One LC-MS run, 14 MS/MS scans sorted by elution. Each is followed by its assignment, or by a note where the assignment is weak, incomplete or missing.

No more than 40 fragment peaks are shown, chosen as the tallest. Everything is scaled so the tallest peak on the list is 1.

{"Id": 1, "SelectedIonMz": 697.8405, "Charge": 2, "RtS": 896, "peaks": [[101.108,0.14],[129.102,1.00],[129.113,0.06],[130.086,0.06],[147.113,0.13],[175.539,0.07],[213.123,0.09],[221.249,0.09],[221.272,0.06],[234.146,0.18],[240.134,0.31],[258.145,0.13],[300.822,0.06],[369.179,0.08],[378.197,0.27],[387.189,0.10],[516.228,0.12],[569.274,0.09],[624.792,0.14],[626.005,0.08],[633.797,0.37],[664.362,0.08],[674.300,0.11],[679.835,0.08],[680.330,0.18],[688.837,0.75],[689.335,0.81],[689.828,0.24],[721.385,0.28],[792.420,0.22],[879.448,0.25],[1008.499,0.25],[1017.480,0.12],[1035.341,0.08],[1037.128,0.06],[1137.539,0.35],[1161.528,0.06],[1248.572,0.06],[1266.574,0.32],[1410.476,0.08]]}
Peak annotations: 147.113 y1 +K, 234.146 y2 +S, 378.197 y4 +GS, 664.362 y7 +GTK, 721.385 y8 +G, 792.420 y9 +A, 879.448 y10 +S, 1008.499 y11 +E, 1137.539 y12 +E, 569.274 y12²⁺, 1266.574 y13 +E, 633.797 y13²⁺, 258.145 b2 +KE, 387.189 b3 +E, 516.228 b4 +E, 674.300 b6 +SA, 1017.480 b10, 1161.528 b12 +GS, 1248.572 b13 +S, 624.792 b13²⁺, 129.102 y1-H2O, 130.086 y1-NH3, 240.134 b2-H2O, 369.179 b3-H2O, 101.108 a1, 688.837 precursor-H2O²⁺, 689.335 precursor-NH3²⁺
Peptide matches:
1) KEEESAGGTKGSSK | confident, 99%

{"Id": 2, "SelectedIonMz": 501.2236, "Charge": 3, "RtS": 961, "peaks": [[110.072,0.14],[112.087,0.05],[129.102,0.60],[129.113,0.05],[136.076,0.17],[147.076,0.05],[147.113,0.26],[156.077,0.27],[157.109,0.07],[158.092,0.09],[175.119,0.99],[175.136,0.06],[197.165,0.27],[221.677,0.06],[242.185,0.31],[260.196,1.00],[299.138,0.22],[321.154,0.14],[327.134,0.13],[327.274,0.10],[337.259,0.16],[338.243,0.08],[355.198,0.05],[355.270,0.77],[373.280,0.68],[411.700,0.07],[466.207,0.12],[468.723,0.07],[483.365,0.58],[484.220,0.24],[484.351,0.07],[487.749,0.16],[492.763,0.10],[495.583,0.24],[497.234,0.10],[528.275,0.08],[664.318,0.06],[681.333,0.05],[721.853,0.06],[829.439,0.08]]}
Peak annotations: 175.119 y1 +R, 411.700 y9²⁺, 468.723 y11²⁺ +GG, 497.234 y12²⁺ +G, 157.109 y1-H2O, 158.092 y1-NH3, 147.076 a2, 110.072 immonium H, 112.087 immonium R-NH3, 129.113 immonium R, 136.076 immonium Y
Peptide matches:
1) SSGGGYGGGPAGGHGGNR | possible, 60%

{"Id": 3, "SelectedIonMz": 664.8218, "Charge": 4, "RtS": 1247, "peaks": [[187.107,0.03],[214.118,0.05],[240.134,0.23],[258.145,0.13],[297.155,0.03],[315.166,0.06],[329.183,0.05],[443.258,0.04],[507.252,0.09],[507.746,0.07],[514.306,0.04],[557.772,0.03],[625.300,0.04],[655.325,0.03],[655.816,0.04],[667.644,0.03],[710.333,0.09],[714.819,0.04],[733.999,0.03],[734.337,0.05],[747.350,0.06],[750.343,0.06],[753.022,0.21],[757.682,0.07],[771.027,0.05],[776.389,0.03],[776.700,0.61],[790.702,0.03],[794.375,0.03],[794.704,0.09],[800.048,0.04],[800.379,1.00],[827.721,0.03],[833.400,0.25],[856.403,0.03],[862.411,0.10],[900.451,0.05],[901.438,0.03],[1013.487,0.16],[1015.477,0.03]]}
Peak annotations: 514.306 y5, 900.451 y8 +QEE, 1015.477 y9 +D, 667.644 y17³⁺, 710.333 y18³⁺ +Q, 753.022 y19³⁺ +Q, 776.700 y20³⁺ +A, 800.379 y21³⁺ +A, 833.400 y22³⁺ +V, 625.300 y22⁴⁺, 862.411 y23³⁺ +S, 258.145 b3 +ASV, 329.183 b4 +A, 733.999 b20³⁺, 240.134 b3-H2O, 187.107 SV internal, 734.337 b20³⁺ isotope
Peptide matches:
1) ASVAAQQQEEARRSEDQEEGGRPK | probable, 90%
Likely co-fragmented peptide: AAATPESQEPQAK, 2+, precursor 664.33. Ions: 214.118 b3, 315.166 b4, 443.258 y4, 1013.487 y9

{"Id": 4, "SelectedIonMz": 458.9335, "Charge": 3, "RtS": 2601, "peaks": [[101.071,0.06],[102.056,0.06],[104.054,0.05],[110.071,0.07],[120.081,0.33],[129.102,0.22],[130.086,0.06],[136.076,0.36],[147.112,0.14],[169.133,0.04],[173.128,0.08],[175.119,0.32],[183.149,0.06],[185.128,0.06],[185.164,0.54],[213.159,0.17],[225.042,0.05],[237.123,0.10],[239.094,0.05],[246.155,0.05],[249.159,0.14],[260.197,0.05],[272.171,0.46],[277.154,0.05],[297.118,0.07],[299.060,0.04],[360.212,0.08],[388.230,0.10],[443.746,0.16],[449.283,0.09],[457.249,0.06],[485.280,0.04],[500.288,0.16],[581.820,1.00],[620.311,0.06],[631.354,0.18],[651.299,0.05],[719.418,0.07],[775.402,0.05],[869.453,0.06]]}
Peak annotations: 175.119 y1 +R, 246.155 y2 +A, 388.230 y4 +AA, 443.746 y8²⁺, 500.288 y9²⁺ +I, 581.820 y10²⁺ +Y, 631.354 y11²⁺ +V, 213.159 b2 +LV, 869.453 y8-NH3, 485.280 b8-H2O²⁺, 185.164 a2, 249.159 YI-CO internal, 277.154 YI internal, 136.076 immonium Y
Peptide matches:
1) LVYILNRDAAAR | confident, 99%

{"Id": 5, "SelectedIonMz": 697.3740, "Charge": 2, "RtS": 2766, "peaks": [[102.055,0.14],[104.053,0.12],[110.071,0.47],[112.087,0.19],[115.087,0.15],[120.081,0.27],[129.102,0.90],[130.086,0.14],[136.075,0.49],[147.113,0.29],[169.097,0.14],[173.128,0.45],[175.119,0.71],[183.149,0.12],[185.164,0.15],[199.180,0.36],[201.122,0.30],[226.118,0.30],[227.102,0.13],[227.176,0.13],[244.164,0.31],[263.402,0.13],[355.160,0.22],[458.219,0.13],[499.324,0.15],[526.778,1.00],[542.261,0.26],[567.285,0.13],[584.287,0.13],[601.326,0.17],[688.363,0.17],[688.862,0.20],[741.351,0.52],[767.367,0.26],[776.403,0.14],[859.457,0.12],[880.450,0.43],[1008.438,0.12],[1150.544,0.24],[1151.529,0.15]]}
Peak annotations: 175.119 y1 +R, 567.285 y4 +QYT, 526.778 y8²⁺, 584.287 y9²⁺ +D, 227.176 b2 +LL, 1150.544 y9-NH3, 199.180 a2, 688.363 precursor-H2O²⁺, 688.862 precursor-NH3²⁺, 102.055 immonium E, 112.087 immonium R-NH3, 136.075 immonium Y
Peptide matches:
1) LLDSLREQYTR | probable, 90%

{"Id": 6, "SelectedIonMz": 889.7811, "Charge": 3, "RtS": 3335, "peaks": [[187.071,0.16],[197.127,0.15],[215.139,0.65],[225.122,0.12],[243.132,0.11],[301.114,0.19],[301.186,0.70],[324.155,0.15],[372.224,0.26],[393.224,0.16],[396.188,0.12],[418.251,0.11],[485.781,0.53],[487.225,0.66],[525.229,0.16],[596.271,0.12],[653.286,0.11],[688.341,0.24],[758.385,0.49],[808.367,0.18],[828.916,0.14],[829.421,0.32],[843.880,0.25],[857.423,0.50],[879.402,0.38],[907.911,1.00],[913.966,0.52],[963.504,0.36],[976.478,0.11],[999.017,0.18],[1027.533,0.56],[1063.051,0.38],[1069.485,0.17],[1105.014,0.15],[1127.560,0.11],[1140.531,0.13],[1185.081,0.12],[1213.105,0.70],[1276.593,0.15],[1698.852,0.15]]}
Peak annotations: 418.251 y3 +SRR, 828.916 y17²⁺, 857.423 y18²⁺ +G, 913.966 y19²⁺ +I, 963.504 y20²⁺ +V, 999.017 y21²⁺ +A, 1027.533 y22²⁺ +G, 1063.051 y23²⁺ +A, 1127.560 y24²⁺ +E, 1213.105 y27²⁺ +GGG, 243.132 b2 +EI, 225.122 b2-H2O, 396.188 b5-H2O, 525.229 b6-H2O, 596.271 b7-H2O, 653.286 b8-H2O, 215.139 a2, 187.071 GE internal, 301.114 GGGE internal
Peptide matches:
1) EIGGGEAGAVIGGSAGASPPSTLTPDSRR | probable, 90%
Likely co-fragmented peptide: SRQDPGTDRTEDSGLAAGPPEAAGENFAPCSVAPGK, 4+, precursor 889.66. Ions: 301.186 y3, 372.224 y4, 487.225 b4, 758.385 y8, 829.421 y9, 1276.593 y13

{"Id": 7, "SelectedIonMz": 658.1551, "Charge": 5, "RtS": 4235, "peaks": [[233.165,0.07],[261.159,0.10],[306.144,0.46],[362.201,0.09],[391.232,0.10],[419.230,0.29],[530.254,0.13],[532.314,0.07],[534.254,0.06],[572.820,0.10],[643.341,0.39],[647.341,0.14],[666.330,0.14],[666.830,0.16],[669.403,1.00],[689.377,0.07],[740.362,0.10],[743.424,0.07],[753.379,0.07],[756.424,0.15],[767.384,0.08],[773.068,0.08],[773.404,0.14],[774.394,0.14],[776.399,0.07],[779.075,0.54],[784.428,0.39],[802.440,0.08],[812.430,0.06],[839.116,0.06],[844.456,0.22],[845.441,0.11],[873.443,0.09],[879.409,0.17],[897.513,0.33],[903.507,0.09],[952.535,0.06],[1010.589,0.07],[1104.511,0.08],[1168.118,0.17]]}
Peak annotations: 362.201 y3 +SQK, 689.377 y6 +VLD, 903.507 y8 +TL, 1168.118 y22²⁺, 779.075 y22³⁺, 844.456 y24³⁺ +PV, 530.254 b5, 643.341 b6 +I, 756.424 b7 +L, 952.535 b9 +PV
Peptide matches:
1) TKDGQILPVPNVVVRDVACGANHTLVLDSQK | possible, 60%

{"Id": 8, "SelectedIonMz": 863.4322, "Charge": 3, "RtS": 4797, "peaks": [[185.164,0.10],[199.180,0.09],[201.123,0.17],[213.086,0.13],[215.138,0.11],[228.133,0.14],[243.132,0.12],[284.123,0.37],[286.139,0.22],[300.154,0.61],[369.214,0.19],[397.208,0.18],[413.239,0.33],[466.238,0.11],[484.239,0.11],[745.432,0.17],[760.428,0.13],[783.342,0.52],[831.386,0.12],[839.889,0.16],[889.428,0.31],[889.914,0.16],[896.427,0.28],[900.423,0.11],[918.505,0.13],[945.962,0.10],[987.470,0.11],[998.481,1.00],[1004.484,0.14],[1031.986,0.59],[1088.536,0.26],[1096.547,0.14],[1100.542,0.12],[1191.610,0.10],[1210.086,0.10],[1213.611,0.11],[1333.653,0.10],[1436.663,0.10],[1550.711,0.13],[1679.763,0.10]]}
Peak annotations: 1333.653 y11, 1436.663 y12 +C, 1550.711 y13 +N, 839.889 y14²⁺ +Q, 889.428 y15²⁺ +V, 945.962 y16²⁺ +I, 1031.986 y18²⁺ +GD, 1088.536 y19²⁺ +L, 300.154 b3 +AVE, 413.239 b4 +L, 987.470 y8-NH3, 286.139 LGD internal
Peptide matches:
1) AVELLGDIVQNCSLEDSQIEKER | probable, 90%

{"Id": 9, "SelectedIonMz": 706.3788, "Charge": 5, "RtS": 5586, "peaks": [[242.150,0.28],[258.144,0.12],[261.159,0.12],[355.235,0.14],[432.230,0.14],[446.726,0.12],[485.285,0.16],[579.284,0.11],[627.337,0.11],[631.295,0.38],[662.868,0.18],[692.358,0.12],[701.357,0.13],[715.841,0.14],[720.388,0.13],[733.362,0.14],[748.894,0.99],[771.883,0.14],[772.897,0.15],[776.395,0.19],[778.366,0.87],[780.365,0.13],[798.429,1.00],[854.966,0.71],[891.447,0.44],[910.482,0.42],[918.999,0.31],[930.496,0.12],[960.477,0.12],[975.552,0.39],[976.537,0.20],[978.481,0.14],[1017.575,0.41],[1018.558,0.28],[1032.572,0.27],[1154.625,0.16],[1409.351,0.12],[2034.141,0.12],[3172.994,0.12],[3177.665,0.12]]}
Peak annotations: 1017.575 y8, 1154.625 y9 +H, 662.868 y11²⁺ +AV, 720.388 y12²⁺ +D, 748.894 y13²⁺ +G, 798.429 y14²⁺ +V, 854.966 y15²⁺ +L, 918.999 y16²⁺ +Q, 975.552 y17²⁺ +L, 631.295 b6, 778.366 b7 +F, 891.447 b8 +L, 978.481 b9 +S, 733.362 b14²⁺, 910.482 b17²⁺ +ILQ, 258.144 y2-NH3, 960.477 b9-H2O, 242.150 LQ internal, 261.159 FL internal, 355.235 ILQ internal
Peptide matches:
1) MRQSGAFLSTSEGLILQLVGDAVHPQFKEIQK | probable, 90%

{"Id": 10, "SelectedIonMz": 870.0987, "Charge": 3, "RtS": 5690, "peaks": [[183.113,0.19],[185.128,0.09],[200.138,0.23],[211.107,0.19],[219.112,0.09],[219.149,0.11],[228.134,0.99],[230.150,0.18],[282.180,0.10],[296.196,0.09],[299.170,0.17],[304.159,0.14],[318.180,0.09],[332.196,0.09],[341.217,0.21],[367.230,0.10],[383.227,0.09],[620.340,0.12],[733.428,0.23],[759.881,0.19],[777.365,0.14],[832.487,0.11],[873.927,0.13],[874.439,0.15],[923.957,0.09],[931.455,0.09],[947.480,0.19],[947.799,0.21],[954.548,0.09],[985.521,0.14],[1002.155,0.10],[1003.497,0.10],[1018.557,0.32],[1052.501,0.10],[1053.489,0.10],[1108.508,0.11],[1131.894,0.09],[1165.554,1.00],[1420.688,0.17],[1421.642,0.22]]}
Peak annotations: 620.340 y5, 733.428 y6 +L, 832.487 y7 +V, 1018.557 y9 +GE, 1108.508 b9
Peptide matches:
1) TTEQDLKEYFSTFGEVLM(+15.99)VQVK | possible, 60%

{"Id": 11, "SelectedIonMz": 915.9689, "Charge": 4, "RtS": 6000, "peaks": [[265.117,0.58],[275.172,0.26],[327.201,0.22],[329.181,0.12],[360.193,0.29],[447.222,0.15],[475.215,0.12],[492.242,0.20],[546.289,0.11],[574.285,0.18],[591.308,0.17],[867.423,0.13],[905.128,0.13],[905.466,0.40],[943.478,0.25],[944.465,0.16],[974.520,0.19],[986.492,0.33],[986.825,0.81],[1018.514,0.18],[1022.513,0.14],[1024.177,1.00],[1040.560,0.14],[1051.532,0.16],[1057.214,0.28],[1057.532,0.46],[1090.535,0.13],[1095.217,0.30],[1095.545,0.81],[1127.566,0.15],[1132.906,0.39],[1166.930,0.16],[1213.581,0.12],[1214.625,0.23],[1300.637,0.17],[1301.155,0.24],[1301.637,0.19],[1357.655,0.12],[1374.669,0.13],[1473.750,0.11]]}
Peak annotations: 275.172 y3 +AGK, 1473.750 y13, 1022.513 y18²⁺, 1214.625 y22²⁺, 1300.637 y24²⁺ +GD, 867.423 y24³⁺, 905.128 y25³⁺ +L, 943.478 y26³⁺ +D, 986.492 y27³⁺ +E, 1024.177 y28³⁺ +L, 1057.214 y29³⁺ +V, 1095.217 y30³⁺ +N, 1132.906 y31³⁺ +L, 265.117 b2 +YT, 492.242 b4 +LN, 591.308 b5 +V, 1057.532 b28³⁺, 1357.655 y12-NH3, 360.193 b3-H2O, 475.215 b4-NH3, 574.285 b5-NH3, 327.201 LNV internal, 329.181 TLN internal, 986.825 y27³⁺ isotope, 1095.545 y30³⁺ isotope
Peptide matches:
1) YTLNVLEDLGDGQKANDDIIVNWVNRTLSEAGK | probable, 90%

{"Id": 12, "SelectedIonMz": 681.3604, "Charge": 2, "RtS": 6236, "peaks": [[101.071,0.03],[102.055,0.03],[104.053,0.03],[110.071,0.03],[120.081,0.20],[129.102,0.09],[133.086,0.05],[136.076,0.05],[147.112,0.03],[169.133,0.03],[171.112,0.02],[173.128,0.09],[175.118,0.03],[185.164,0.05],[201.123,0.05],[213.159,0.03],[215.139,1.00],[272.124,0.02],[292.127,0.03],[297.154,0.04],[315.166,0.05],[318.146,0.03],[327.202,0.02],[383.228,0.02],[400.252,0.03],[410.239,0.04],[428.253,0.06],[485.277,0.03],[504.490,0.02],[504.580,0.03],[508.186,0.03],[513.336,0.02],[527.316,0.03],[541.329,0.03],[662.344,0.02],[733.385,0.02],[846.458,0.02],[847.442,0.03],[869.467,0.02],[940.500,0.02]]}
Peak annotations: 215.139 y2 +PV, 318.146 y3 +C, 171.112 b2 +LG, 315.166 b4 +GS, 428.253 b5 +L, 541.329 b6 +I, 297.154 b4-H2O, 410.239 b5-H2O, 400.252 a5, 513.336 a6, 173.128 SL-CO internal, 185.164 IV-CO internal, 201.123 SL internal, 213.159 IV internal, 102.055 immonium E, 120.081 immonium F
Peptide matches:
1) LGGSLIVAFEGCPV | probable, 90%

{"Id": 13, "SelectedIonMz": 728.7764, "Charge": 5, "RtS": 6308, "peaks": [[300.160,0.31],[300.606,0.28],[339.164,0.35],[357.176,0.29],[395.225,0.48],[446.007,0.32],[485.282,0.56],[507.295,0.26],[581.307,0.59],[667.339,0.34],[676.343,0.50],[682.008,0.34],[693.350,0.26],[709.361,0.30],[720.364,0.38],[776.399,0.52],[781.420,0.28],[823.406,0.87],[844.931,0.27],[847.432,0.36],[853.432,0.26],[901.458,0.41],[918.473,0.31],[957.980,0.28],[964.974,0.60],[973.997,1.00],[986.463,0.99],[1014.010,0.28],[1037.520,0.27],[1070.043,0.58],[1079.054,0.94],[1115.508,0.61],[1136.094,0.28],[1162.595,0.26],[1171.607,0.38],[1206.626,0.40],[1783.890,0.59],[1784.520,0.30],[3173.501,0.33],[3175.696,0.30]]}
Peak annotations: 395.225 y3 +FTK, 581.307 y4 +W, 709.361 y5 +Q, 823.406 y6 +N, 986.463 y7 +Y, 1115.508 y8 +E, 847.432 y14²⁺, 357.176 b3 +ELN, 973.997 b16²⁺, 682.008 b17³⁺ +P, 1079.054 b18²⁺ +I, 1206.626 b21²⁺ +IAA, 339.164 b3-H2O, 964.974 b16-H2O²⁺, 1014.010 b17-NH3²⁺, 1070.043 b18-H2O²⁺, 1162.595 b20-NH3²⁺
Peptide matches:
1) ELNLQDFSHLDHRDLIPIIAALEYNQWFTK | probable, 90%

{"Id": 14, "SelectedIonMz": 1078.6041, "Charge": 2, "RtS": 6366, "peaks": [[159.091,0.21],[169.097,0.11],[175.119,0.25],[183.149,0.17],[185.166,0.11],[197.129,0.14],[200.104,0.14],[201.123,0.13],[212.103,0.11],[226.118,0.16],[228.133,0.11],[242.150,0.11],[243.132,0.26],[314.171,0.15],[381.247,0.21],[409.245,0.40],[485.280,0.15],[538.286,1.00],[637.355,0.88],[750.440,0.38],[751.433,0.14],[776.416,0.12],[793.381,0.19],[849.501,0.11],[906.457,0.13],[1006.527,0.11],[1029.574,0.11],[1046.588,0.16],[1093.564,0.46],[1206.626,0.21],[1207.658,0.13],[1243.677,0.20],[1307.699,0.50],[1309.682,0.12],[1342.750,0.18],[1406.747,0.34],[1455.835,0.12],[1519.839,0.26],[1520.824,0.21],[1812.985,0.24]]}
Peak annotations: 1006.527 y9, 1093.564 y10 +S, 1307.699 y12 +TL, 1406.747 y13 +V, 1519.839 y14 +I, 409.245 b4, 538.286 b5 +E, 637.355 b6 +V, 750.440 b7 +I, 849.501 b8 +V, 751.433 y14-H2O²⁺, 197.129 a2, 381.247 a4, 201.123 VT internal, 243.132 LE internal, 314.171 ALE internal
Peptide matches:
1) (-17.03)-QLALEVIVTLSETAAAM(+15.99)LRK | probable, 90%

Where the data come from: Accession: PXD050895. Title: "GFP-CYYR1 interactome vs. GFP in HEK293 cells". Sampled organism(s): Homo sapiens. Enzyme used for proteolysis: trypsin. Fragmentation: HCD; instrument: Q Exactive HF-X.